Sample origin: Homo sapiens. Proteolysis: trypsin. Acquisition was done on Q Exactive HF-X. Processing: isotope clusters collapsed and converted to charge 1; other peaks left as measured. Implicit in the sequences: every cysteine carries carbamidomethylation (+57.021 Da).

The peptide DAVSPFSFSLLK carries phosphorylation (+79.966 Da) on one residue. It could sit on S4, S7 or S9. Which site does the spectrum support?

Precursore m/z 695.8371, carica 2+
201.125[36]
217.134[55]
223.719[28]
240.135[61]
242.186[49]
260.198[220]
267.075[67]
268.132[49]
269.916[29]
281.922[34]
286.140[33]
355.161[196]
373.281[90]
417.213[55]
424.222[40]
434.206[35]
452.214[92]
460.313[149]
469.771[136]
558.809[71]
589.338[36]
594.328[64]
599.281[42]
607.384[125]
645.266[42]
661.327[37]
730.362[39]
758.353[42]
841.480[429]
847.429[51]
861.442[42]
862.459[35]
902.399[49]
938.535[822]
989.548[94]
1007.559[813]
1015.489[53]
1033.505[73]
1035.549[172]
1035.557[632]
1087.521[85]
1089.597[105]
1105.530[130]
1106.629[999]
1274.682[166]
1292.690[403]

Site = S4; peptide = DAVS[+79.9663]PFSFSLLK. Ion evidence (y8++ at 469.771, y7 at 841.480 and y8 at 938.535) fits S4, not S7. y4 at 460.313, y7 at 841.480 and y8 at 938.535 can be matched with the modification on S4, but not with it on S9.

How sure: near certain
Peaks accounted for:
260.198,y2
373.281,y3
460.313,y4
607.384,y5
841.480,y7
938.535,y8
469.771,y8++
1105.530,y9
286.140,b3
242.186,y2-H2O
1007.559,y9-H3PO4
1087.521,y9-H2O
1106.629,y10-H3PO4
589.338,y11-H3PO4++
268.132,b3-H2O
355.161,b4-H3PO4
452.214,b5-H3PO4
599.281,b6-H3PO4
1033.505,b10-H3PO4
201.125,internal SL
267.075,internal VS[+79.9663]